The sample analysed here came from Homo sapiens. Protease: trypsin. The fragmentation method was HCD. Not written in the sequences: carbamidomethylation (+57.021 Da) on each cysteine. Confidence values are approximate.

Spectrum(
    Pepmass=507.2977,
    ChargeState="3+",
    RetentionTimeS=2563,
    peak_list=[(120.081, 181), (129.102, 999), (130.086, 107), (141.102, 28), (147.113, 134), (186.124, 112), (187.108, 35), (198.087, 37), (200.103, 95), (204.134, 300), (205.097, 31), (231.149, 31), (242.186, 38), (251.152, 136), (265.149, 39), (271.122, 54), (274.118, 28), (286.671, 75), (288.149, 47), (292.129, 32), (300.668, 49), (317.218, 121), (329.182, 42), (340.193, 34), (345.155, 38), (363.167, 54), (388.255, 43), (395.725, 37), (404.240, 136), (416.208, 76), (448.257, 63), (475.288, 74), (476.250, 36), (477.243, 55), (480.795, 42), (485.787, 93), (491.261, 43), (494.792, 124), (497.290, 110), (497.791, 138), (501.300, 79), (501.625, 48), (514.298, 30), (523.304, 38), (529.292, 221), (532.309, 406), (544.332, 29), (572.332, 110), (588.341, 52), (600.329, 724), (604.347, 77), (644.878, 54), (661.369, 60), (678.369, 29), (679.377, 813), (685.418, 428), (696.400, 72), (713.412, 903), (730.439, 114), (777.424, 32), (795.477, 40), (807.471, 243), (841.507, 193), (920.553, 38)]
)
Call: MRQIAIKFGSALGK (confidence 0.99)
Modified residues: none
Calculated monoisotopic mass: 1518.8705 Da
Matched intensity: 84%
Backbone bonds with an ion: 12 of 13
Measured neutral mass: 1518.871 Da
Assigned peaks:
- 129.102: y1-H2O
- 713.412: b6
- 679.377: y7
- 600.329: b5
- 685.418: a6
- 532.309: y6
- 204.134: y2
- 807.471: y8
- 529.292: b4
- 841.507: b7
- 120.081: imm(F)
- 404.240: y8(2+)
- 147.113: y1
- 494.792: b8(2+)
- 317.218: y3
- 186.124: y2-H2O
- 572.332: a5
- 130.086: y1-NH3
- 485.787: b8-H2O(2+)
- 501.300: a4
- 416.208: b3
- 475.288: y5
- 661.369: y7-H2O
- 271.122: b2-NH3
- 363.167: int FGSA
- 300.668: b5(2+)
- 501.625: p-NH3(3+)
- 288.149: b2
- 388.255: y4
- 329.182: int GSAL
- 265.149: b4(2+)
- 242.186: int IK
- 523.304: b9(2+)
- 920.553: y9
- 395.725: y8-NH3(2+)
- 187.108: y2-NH3
- 340.193: y7(2+)
- 292.129: int FGS
- 205.097: int FG
- 514.298: y6-H2O
- 544.332: y11-NH3(2+)
- 274.118: int FGS-H2O